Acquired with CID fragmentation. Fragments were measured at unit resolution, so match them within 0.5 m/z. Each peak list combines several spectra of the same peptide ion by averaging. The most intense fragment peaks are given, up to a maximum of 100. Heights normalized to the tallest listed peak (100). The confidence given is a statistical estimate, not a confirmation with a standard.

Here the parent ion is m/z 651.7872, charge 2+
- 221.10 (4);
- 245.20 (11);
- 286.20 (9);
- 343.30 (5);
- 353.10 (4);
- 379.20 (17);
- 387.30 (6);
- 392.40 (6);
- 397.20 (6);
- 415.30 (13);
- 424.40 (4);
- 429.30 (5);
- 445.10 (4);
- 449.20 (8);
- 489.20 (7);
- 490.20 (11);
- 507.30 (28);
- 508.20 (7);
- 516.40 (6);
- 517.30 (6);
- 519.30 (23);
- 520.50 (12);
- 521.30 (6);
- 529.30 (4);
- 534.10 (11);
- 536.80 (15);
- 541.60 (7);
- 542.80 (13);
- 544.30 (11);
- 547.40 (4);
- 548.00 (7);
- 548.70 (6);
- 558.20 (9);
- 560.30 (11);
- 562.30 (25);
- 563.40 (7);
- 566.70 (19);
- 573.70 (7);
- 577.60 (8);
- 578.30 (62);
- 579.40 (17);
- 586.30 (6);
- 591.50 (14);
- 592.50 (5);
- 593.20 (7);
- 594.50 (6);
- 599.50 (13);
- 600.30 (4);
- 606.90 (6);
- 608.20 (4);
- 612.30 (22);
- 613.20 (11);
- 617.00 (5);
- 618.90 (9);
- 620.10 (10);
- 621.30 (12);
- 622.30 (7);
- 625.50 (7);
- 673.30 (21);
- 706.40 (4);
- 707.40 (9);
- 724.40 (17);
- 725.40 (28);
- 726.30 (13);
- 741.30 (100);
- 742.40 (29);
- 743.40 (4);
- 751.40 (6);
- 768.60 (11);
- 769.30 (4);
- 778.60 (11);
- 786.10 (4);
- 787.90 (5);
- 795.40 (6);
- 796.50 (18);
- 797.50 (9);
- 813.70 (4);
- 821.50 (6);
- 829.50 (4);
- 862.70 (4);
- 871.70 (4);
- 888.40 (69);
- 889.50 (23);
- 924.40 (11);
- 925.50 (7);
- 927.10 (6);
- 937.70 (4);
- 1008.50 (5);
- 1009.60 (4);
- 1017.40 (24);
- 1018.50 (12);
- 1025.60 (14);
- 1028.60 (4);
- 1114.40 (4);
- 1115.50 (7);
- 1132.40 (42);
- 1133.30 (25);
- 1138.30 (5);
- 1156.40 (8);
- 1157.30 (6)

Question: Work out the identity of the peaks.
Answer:
m/z 286.20: b3
m/z 379.20: y3
m/z 387.30: a4
m/z 397.20: b4-H2O
m/z 415.30: b4
m/z 489.20: y4-H2O
m/z 490.20: y4-NH3
m/z 507.30: y4
m/z 508.20: y4 isotope
m/z 544.30: b5-H2O
m/z 560.30: y5-H2O
m/z 562.30: b5
m/z 563.40: b5 isotope
m/z 566.70: y9^2+
m/z 578.30: y5
m/z 579.40: y5 isotope
m/z 707.40: b6-H2O
m/z 725.40: b6
m/z 726.30: b6 isotope
m/z 741.30: y6
m/z 742.40: y6 isotope
m/z 796.50: b7
m/z 797.50: b7 isotope
m/z 888.40: y7
m/z 889.50: y7 isotope
m/z 924.40: b8
m/z 925.50: b8 isotope
m/z 1017.40: y8
m/z 1018.50: y8 isotope
m/z 1114.40: y9-H2O
m/z 1115.50: y9-NH3
m/z 1132.40: y9
m/z 1133.30: y9 isotope
m/z 1156.40: b10
m/z 1157.30: b10 isotope

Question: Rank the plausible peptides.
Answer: GIDEFYAQCEK (very high, 99%)

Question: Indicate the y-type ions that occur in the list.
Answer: y3, y4, y5, y6, y7, y8 and y9.

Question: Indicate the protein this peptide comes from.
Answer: Tryptophan synthase alpha chain (trpA, P0A877), residues 110 to 120.

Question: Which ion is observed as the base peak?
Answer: For m/z 741.30, the assignment is y6: the last 6 residues (YAQCEK), charge 1+.